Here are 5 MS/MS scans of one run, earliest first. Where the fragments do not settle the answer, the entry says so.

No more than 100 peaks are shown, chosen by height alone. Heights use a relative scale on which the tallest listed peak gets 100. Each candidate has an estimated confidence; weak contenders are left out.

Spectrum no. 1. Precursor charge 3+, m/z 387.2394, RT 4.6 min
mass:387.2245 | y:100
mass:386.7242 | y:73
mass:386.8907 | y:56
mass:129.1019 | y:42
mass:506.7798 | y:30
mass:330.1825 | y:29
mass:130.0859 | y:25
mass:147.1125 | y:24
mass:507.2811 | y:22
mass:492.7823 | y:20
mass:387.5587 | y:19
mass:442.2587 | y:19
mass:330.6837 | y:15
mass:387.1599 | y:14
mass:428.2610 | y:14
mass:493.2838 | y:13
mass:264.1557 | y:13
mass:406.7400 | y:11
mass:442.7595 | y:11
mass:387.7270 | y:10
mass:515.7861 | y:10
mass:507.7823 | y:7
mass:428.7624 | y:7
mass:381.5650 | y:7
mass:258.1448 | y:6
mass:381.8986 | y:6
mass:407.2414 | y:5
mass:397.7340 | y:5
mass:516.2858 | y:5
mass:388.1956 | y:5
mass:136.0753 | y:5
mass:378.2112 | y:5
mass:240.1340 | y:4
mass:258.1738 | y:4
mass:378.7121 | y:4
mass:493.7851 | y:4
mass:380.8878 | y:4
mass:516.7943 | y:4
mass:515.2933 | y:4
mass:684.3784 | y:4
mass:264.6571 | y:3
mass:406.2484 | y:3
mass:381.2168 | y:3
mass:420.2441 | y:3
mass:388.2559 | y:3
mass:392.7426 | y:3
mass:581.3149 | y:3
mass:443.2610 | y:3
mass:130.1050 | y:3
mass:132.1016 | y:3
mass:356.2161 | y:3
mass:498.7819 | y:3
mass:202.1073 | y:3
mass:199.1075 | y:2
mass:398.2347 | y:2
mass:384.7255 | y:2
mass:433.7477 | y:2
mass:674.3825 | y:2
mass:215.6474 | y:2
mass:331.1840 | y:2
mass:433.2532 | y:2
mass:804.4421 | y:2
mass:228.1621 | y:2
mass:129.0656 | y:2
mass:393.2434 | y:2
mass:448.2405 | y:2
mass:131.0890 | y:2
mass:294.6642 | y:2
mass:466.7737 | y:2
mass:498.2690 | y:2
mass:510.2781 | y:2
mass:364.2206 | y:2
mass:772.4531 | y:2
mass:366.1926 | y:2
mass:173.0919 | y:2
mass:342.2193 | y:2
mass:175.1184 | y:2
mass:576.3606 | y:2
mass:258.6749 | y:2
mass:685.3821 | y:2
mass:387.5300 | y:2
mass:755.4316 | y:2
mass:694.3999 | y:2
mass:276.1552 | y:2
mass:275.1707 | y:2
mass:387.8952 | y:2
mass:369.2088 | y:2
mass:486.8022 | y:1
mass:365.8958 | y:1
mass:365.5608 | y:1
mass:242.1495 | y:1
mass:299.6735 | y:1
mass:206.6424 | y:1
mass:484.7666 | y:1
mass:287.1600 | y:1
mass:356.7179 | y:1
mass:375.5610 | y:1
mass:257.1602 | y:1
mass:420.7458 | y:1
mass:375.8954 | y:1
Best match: KVKSESLIQK
Match probability: 98%
Explained peaks:
129.10,y(1)-H2O
130.09,y(1)-NH3
130.11,y(1)-H2O iso1
131.09,y(1)-NH3 iso1
147.11,y(1)
257.16,y(2)-H2O
258.14,y(2)-NH3
275.17,y(2)
381.57,prec-NH3^3
381.90,prec-NH3^3 iso1
466.77,y(8)^2
755.43,b(7)-NH3
772.45,b(7)
804.44,y(7)

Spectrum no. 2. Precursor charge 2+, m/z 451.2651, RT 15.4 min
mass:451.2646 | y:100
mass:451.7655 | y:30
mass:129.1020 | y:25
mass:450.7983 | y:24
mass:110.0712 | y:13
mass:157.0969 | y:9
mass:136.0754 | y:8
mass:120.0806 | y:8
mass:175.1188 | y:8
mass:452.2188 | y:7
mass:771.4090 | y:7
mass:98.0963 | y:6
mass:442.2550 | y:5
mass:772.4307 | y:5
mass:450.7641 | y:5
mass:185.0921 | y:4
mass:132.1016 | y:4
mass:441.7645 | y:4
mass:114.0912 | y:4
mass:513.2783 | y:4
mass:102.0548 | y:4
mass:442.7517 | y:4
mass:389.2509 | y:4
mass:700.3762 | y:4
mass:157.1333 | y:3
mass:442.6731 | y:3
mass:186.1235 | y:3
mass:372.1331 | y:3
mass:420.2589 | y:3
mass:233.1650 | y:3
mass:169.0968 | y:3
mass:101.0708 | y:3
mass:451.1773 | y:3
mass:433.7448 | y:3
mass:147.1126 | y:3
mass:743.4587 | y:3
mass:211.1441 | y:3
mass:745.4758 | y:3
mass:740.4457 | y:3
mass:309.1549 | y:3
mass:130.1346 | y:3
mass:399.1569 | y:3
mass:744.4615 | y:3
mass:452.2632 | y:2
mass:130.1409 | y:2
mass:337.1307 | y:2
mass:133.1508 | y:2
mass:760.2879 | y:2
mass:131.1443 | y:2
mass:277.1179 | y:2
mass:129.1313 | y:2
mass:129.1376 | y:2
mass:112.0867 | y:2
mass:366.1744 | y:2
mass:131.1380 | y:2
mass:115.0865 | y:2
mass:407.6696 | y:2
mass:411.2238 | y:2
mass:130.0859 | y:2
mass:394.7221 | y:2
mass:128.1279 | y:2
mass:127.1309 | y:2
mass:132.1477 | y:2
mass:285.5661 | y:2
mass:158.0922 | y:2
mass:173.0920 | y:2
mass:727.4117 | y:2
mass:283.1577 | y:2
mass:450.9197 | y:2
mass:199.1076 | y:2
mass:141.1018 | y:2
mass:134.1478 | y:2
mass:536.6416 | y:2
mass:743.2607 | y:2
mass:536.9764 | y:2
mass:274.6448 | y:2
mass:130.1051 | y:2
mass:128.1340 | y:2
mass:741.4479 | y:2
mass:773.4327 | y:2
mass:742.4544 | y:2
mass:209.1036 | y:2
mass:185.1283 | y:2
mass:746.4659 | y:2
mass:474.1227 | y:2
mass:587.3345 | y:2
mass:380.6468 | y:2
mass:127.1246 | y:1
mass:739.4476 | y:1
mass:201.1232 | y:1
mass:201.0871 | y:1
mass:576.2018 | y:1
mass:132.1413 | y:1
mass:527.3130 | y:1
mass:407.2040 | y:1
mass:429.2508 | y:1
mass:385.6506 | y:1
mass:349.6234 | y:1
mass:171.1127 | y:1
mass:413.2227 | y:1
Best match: IAGRDITR
Match probability: 60%
Explained peaks:
112.09,imm R-NH3
157.13,a(2)
158.09,y(1)-NH3
175.12,y(1)
185.13,b(2)
389.25,y(3)
394.72,y(7)^2
442.26,prec-H2O^2
451.26,prec^2
451.77,prec^2 iso1
452.26,prec^2 iso2
513.28,b(5)
700.38,y(6)-NH3
727.41,b(7)
771.41,y(7)-NH3

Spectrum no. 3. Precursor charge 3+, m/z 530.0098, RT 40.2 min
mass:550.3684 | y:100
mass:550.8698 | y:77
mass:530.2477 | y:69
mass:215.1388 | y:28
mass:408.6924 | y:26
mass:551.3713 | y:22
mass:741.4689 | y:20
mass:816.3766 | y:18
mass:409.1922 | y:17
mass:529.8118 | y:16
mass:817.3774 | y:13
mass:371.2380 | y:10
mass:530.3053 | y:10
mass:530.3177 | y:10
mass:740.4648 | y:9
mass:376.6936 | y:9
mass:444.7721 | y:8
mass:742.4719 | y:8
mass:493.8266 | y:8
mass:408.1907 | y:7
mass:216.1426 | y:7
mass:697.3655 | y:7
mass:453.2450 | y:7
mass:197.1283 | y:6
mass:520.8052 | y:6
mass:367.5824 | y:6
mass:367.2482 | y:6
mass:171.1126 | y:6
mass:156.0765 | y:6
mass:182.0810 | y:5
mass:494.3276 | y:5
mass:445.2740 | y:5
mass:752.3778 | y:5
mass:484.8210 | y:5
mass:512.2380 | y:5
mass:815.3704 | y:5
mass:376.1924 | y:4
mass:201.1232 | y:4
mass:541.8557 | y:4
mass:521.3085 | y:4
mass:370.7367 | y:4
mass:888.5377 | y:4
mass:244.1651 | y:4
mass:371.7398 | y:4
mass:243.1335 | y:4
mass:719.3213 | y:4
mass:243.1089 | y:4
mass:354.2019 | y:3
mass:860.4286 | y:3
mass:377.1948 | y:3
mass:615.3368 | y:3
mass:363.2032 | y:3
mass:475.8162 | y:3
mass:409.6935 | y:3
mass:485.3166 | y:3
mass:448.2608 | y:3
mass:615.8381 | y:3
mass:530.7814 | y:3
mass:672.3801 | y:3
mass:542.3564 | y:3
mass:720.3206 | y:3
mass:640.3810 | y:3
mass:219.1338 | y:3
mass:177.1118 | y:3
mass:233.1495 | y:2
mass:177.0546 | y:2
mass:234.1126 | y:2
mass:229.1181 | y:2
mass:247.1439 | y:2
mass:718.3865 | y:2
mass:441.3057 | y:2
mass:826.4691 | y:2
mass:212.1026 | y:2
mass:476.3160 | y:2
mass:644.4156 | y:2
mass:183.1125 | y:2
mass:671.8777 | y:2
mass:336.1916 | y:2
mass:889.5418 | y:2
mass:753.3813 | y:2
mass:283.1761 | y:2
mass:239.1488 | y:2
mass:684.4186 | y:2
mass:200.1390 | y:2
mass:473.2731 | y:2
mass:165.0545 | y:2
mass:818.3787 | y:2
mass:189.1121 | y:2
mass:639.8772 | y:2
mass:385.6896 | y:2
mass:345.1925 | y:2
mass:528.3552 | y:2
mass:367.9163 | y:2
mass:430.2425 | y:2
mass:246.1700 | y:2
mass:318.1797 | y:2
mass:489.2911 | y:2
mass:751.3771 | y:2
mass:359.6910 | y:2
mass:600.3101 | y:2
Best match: unassigned

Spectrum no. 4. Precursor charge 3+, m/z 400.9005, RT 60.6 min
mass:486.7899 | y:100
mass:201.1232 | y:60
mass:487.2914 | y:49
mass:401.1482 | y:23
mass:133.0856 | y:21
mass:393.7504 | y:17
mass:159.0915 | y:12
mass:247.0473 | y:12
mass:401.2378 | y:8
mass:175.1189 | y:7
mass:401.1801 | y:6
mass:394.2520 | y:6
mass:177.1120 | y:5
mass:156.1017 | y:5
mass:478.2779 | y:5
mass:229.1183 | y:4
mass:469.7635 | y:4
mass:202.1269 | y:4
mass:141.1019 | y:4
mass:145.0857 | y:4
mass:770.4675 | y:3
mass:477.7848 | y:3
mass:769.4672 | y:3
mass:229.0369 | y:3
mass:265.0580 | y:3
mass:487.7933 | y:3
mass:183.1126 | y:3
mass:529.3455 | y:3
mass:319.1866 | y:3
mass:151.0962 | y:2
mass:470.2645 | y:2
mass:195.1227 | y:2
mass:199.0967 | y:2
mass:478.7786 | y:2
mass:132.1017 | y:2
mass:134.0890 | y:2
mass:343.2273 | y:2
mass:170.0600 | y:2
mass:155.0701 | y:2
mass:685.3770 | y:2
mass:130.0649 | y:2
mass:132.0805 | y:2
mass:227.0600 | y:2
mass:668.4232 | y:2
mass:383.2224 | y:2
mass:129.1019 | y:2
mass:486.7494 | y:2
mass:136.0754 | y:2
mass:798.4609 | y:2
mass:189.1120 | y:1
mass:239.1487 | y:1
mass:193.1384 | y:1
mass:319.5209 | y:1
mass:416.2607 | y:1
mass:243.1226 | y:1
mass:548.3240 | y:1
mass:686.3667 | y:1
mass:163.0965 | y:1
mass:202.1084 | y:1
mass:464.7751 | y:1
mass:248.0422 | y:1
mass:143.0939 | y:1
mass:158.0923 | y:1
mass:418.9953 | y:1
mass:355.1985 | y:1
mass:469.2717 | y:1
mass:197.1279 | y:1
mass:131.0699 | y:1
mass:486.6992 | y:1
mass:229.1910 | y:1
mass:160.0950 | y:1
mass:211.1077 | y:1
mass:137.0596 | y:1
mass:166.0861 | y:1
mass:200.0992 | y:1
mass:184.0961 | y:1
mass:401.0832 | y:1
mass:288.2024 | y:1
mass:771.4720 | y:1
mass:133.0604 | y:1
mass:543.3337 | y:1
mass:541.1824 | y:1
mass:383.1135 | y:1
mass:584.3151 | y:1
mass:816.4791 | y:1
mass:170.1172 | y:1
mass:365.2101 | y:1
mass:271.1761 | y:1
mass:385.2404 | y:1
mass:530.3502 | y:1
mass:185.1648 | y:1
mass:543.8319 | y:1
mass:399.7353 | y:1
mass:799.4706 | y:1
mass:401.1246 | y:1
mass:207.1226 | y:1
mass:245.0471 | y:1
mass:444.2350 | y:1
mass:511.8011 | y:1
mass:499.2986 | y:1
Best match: DIWTRIQIR
Match probability: 98%
Explained peaks:
158.09,y(1)-NH3
159.09,imm W
160.10,imm W iso1
175.12,y(1)
201.12,a(2)
202.13,a(2) iso1
211.11,b(2)-H2O
229.12,b(2)
271.18,y(2)-NH3
288.20,y(2)
343.23,y(5)^2
385.24,y(6)-NH3^2
393.75,y(6)^2
394.25,y(6)^2 iso1
416.26,y(3)
444.24,WTR internal
477.78,y(7)-H2O^2
478.28,y(7)-NH3^2
478.78,y(7)-NH3^2 iso1
486.79,y(7)^2
487.29,y(7)^2 iso1
487.79,y(7)^2 iso2
499.30,TRIQ internal
529.35,y(4)
530.35,y(4) iso1
543.33,y(8)^2
543.83,y(8)^2 iso1
668.42,y(5)-NH3
769.47,y(6)-NH3

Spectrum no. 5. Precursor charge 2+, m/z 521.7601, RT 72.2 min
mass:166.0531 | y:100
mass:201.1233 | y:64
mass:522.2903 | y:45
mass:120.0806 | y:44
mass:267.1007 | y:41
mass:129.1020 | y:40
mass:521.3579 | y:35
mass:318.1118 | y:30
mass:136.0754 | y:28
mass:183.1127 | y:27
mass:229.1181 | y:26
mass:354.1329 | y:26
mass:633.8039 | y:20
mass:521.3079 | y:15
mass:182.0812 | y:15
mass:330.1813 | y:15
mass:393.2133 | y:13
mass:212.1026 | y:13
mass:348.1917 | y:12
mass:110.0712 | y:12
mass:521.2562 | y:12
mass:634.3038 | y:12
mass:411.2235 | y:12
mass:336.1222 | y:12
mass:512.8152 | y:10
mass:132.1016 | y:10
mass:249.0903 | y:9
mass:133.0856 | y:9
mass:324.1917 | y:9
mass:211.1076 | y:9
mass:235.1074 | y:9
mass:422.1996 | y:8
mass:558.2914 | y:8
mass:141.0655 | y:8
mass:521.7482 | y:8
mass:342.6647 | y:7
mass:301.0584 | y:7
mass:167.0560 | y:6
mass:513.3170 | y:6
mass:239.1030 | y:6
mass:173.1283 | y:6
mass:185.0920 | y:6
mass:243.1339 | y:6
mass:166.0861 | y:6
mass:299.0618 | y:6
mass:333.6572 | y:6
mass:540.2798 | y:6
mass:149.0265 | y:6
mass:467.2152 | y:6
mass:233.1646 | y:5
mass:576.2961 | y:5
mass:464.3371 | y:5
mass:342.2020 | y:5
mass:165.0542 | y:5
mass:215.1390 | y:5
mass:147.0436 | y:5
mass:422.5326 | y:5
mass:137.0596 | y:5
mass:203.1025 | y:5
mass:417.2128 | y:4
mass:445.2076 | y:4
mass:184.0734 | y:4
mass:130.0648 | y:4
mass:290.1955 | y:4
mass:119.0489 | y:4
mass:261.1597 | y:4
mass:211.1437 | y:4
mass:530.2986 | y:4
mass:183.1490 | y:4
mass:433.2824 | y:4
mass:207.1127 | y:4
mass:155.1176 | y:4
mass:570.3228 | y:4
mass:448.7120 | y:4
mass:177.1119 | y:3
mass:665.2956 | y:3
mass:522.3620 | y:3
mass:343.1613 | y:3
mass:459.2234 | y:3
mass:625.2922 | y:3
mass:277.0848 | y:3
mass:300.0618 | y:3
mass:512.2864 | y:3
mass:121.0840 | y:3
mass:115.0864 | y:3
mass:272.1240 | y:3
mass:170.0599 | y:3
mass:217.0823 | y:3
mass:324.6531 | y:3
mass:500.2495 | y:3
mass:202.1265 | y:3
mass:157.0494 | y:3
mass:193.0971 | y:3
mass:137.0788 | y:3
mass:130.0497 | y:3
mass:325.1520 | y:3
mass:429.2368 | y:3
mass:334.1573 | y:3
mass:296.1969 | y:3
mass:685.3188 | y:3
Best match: EVLSFISTM(ox)
Match probability: 99%
Explained peaks:
120.08,imm F
121.08,imm F iso1
166.05,y(1)
167.06,y(1) iso1
201.12,a(2)
202.13,a(2) iso1
203.10,y(2)-CH4SO
207.11,SF-CO internal
211.11,b(2)-H2O
229.12,b(2)
233.16,FI-CO internal
235.11,SF internal
249.09,y(2)-H2O
261.16,FI internal
267.10,y(2)
324.19,b(3)-H2O
330.18,LSF-H2O internal
336.12,y(3)-H2O
342.20,b(3)
348.19,LSF internal
354.13,y(3)
411.22,b(4)-H2O
429.24,b(4)
467.22,y(4)
558.29,b(5)-H2O

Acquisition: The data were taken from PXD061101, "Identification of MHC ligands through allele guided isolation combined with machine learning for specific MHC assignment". Source organism: Homo sapiens. Proteolytic digestion was not part of the sample preparation. The spectra come from Q Exactive, and fragmentation was by HCD.